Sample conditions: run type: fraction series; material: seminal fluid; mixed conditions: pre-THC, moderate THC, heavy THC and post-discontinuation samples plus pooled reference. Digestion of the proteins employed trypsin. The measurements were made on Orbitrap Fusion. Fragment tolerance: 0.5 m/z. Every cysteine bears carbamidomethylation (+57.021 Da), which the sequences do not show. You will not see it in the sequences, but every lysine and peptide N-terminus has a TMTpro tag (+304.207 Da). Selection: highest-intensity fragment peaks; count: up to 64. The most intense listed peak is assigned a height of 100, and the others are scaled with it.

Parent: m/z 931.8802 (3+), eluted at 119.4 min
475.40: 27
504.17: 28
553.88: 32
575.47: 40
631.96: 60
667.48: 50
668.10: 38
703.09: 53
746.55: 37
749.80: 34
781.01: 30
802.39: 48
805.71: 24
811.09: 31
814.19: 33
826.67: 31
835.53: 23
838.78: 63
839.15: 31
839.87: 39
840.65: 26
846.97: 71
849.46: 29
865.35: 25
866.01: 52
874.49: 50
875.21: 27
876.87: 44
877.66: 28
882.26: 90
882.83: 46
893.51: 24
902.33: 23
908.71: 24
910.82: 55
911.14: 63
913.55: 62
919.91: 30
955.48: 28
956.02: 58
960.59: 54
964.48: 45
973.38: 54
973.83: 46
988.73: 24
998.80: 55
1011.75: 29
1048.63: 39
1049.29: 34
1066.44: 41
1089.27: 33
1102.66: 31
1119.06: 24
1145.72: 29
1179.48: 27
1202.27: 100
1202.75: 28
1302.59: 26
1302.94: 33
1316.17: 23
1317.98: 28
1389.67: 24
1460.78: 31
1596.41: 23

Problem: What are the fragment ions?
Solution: {"y4": 504.17, "y7 +EQL": 874.49, "y8 +V": 973.38, "y9 +E": 1102.66, "y11 +EA": 1302.59, "y12 +S": 1389.67, "y13 +A": 1460.78, "b3++ +KIV": 475.40, "b5++ +SL": 575.47, "b6++ +L": 631.96, "b7++ +A": 667.48, "b8++ +A": 703.09, "b9++ +S": 746.55, "b10++ +E": 811.09, "b11++ +A": 846.97, "b12++ +E": 911.14, "b13++ +V": 960.59, "b15++ +EQ": 1089.27, "b16++ +L": 1145.72, "b17++ +L": 1202.27, "y8-H2O": 955.48, "b12-H2O++": 902.33}

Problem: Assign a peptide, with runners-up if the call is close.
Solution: KIVSLLAASEAEVEQLLSER
Estimated confidence: 0.99

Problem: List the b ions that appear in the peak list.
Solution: b3, b5, b6, b7, b8, b9, b10, b11, b12, b13, b15, b16 and b17.